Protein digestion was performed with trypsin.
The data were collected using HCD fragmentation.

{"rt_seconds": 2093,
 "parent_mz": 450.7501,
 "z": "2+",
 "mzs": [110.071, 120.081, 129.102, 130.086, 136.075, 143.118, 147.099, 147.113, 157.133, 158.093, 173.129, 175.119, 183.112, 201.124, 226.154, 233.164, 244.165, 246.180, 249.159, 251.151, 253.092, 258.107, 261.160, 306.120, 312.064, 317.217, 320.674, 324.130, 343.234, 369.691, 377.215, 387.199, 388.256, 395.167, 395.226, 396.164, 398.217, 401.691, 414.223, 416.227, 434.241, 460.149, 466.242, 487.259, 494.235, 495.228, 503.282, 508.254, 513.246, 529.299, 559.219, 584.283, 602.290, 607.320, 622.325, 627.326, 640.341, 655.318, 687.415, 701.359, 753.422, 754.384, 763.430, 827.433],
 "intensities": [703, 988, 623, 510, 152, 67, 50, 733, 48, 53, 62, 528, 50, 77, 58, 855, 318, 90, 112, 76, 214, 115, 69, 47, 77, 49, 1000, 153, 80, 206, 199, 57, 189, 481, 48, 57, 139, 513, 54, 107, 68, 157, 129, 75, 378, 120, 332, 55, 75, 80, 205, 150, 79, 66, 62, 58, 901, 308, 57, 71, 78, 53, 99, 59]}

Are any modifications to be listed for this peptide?
The answer is no.

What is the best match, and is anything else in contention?
FIHDAAVK (almost certain, 99%)

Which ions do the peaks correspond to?
- y6++, 320.674
- immonium F, 120.081
- y6, 640.341
- a2, 233.164
- y1, 147.113
- immonium H, 110.071
- y1-H2O, 129.102
- y1-NH3, 130.086
- int. HDAA, 395.167
- y5, 503.282
- b6, 655.318
- int. HD, 253.092
- y7++, 377.215
- y4, 388.256
- int. HDA, 324.130
- b5, 584.283
- b3, 398.217
- int. DAA, 258.107
- y2, 246.180
- y7, 753.422
- int. IH, 251.151
- b4, 513.246
- b2, 261.160
- y6-H2O, 622.325
- a6, 627.326
- b7, 754.384
- y3, 317.217

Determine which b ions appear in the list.
b2, b3, b4, b5, b6 and b7.

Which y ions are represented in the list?
y1, y2, y3, y4, y5, y6 and y7.

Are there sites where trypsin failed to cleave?
No missed cleavages.

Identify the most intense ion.
m/z 320.674 is labelled y6++, which refers to the last 6 residues (HDAAVK), charge 2+.